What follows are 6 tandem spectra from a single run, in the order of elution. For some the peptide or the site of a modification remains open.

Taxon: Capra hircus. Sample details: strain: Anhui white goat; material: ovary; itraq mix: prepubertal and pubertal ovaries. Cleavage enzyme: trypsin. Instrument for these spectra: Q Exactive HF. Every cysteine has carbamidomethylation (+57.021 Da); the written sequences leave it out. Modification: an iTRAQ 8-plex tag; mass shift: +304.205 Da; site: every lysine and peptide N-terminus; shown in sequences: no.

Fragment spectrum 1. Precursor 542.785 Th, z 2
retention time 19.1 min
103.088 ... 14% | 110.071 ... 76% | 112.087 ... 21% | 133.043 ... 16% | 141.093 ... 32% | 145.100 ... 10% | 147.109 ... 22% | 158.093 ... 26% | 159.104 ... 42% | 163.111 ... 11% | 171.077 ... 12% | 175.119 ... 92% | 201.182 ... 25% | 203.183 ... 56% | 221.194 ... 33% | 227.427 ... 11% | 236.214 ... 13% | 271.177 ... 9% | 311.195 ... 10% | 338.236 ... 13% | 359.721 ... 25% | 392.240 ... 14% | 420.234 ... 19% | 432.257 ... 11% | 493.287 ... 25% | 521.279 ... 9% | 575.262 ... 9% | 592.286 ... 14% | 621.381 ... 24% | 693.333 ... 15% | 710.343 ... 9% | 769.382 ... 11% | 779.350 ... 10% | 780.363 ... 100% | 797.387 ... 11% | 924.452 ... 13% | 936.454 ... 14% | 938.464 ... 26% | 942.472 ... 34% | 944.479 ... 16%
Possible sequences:
* STCGSLR [95%]
Explained peaks: 112.09 R-NH3 immonium, 133.04 C(cam) immonium, 158.09 y1-NH3, 175.12 y1, 271.18 y2-NH3, 392.24 b1, 432.26 y4, 493.29 b2, 575.26 y5-NH3, 592.29 y5, 693.33 y6, 710.34 b4, 769.38 a5, 797.39 b5

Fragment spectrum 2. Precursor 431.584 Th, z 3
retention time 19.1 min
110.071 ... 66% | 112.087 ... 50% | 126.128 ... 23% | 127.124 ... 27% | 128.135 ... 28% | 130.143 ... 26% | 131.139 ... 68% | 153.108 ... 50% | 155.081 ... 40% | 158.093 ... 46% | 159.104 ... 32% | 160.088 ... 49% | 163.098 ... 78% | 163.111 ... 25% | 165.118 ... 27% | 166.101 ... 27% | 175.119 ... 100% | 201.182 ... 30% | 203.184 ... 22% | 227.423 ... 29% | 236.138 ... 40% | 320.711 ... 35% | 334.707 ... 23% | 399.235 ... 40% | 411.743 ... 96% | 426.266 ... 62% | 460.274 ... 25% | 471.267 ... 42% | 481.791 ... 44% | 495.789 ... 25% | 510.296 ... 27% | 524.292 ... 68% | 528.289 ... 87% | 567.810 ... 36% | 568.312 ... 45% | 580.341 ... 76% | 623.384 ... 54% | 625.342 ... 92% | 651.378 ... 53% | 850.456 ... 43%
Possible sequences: unassigned

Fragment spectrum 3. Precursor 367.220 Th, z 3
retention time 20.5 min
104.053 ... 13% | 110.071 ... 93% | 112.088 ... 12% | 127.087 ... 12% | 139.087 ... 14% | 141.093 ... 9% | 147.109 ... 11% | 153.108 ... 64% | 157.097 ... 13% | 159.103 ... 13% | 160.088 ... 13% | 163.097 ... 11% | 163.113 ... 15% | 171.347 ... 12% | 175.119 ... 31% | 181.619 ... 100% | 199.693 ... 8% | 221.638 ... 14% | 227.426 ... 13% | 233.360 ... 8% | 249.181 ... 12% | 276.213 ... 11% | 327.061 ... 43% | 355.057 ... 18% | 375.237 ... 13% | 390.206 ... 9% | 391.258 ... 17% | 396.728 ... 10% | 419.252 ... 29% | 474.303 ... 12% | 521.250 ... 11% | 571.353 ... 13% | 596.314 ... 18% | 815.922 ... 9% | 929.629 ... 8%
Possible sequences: no confident match

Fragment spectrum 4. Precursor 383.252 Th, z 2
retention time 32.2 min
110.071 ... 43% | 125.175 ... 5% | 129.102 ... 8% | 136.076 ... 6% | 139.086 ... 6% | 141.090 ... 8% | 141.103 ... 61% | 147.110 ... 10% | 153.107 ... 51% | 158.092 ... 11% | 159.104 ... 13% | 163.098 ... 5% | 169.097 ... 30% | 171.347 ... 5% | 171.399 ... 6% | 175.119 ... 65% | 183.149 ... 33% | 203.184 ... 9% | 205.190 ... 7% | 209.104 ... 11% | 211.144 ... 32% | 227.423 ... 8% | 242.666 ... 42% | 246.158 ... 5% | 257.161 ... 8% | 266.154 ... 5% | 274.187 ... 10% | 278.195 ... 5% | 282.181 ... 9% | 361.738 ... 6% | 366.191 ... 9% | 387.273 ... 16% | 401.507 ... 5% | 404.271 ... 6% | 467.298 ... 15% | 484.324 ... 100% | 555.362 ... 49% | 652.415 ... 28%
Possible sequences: no reliable match

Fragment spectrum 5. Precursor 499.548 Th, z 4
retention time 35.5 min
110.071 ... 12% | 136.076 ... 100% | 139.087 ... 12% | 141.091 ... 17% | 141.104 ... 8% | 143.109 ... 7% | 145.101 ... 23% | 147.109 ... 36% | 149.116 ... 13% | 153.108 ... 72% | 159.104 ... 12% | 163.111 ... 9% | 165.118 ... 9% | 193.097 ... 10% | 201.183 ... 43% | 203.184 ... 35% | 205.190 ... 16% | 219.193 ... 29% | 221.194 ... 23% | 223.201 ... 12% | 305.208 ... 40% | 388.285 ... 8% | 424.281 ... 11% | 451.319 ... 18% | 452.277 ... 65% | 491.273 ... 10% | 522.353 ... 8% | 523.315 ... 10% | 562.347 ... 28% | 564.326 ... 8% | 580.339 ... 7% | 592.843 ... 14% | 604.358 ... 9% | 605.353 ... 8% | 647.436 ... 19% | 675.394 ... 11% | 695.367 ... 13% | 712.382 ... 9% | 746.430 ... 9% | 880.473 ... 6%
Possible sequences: none found

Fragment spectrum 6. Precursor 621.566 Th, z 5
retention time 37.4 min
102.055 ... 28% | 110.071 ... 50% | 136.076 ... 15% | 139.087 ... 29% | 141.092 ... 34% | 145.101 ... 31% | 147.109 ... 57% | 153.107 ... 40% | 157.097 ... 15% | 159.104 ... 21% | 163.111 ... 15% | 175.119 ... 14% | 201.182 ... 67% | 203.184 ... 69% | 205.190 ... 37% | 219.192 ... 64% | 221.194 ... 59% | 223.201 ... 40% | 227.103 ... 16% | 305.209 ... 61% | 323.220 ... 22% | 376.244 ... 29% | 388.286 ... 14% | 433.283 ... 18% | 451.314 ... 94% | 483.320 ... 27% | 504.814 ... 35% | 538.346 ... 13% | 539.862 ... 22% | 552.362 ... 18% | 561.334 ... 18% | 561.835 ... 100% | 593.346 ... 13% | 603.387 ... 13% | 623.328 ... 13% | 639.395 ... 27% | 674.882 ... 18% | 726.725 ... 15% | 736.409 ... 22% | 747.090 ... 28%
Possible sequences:
* AAEKNPELSKEELLSTK [85%]
Explained peaks: 102.06 E immonium, 305.21 tag ion, 376.24 b1, 433.28 y5^2, 451.31 y1, 504.81 b4^2, 552.36 y2, 561.84 b5^2, 639.40 y3, 674.88 b7^2, 747.09 b12^3